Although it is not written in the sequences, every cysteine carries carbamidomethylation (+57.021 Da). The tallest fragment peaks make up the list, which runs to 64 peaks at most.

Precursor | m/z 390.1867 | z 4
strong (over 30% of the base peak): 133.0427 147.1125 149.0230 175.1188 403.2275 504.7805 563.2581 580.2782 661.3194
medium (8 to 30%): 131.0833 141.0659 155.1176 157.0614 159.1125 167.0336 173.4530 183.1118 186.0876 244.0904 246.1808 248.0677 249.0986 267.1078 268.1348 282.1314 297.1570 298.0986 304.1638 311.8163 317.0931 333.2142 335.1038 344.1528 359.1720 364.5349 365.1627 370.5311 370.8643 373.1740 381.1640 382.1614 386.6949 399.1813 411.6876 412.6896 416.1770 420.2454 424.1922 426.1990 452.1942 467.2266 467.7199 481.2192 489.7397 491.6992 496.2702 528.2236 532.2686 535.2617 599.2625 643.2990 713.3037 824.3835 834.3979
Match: KANEHFNHCSSVK
Reliability: 99%
Calculated monoisotopic mass: 1556.7154 Da
Error: +1.5 ppm
Matched intensity: 34%
Bonds covered: 6 of 12
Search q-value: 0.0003
From protein: Glucose-1-phosphate adenylyltransferase, GlgD subunit (glgD, D5RDM0)
Protein positions: 154-166
Organism: Fusobacterium nucleatum
Precursor neutral mass: 1556.718 Da
Stretches of unproven order: K1-H5, F6-N7, H8-C9
Peaks accounted for:
y1+: 147.1125
y2+: 246.1808
y3+: 333.2142
y4+: 420.2454
y6++: 359.1720
b5+: 580.2782
b2-NH3+: 183.1118
b3-NH3+: 297.1570
b4-NH3+: 426.1990
b5-NH3+: 563.2581
b5-NH3++: 282.1314
b7-NH3++: 412.6896
b8-NH3++: 481.2192
internal CSS-H2O: 317.0931
internal CSS: 335.1038
internal NEHF: 528.2236
C(cam) immonium: 133.0427

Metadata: Source organism: Fusobacterium nucleatum subsp. nucleatum ATCC 23726. The sample: strain: ATCC 23726. The peptides come from proteins digested with trypsin. The instrument in this experiment was Orbitrap Fusion; ions were fragmented by HCD.